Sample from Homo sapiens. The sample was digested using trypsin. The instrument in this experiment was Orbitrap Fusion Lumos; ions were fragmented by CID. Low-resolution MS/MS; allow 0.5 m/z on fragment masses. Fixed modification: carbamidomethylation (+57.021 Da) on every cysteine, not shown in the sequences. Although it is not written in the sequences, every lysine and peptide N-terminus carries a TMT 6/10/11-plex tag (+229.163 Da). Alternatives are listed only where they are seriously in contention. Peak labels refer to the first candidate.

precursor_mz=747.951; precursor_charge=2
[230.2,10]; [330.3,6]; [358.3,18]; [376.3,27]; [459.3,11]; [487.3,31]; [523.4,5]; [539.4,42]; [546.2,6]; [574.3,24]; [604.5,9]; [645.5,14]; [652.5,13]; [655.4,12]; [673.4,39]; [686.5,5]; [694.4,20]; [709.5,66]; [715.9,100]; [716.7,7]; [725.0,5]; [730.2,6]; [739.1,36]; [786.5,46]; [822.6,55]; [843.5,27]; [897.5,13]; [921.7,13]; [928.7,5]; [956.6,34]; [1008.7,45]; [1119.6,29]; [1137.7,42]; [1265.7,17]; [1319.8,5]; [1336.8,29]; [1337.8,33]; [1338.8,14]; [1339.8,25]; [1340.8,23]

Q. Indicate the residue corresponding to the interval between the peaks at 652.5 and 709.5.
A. The match is glycine (G): gap 57.0, residue mass 57.0.

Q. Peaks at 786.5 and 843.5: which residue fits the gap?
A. The observed gap, 57.0, agrees with the residue mass of glycine (G), 57.0.

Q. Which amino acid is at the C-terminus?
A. K = lysine.

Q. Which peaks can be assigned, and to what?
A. a1 (330.3) | b1 (358.3) | y1 (376.3) | a2 (459.3) | b2 (487.3) | y2 (539.4) | a3 (546.2) | b3 (574.3) | a4 (645.5) | y3 (652.5) | b4-H2O (655.4) | b4 (673.4) | y4 (709.5) | parent-H2O 2+ (739.1) | b5 (786.5) | y5 (822.6) | b6 (843.5) | y6 (921.7) | a7 (928.7) | b7 (956.6) | y7 (1008.7) | b8 (1119.6) | y8 (1137.7)

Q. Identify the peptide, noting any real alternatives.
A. QESVLGLYK
Match confidence: almost certain
Competing matches: nothing close

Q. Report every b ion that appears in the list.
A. b1, b2, b3, b4, b5, b6, b7 and b8.

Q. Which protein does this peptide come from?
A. Mitochondrial basic amino acids transporter (SLC25A29, Q8N8R3), residues 52 to 60.

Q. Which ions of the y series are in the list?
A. y1, y2, y3, y4, y5, y6, y7 and y8.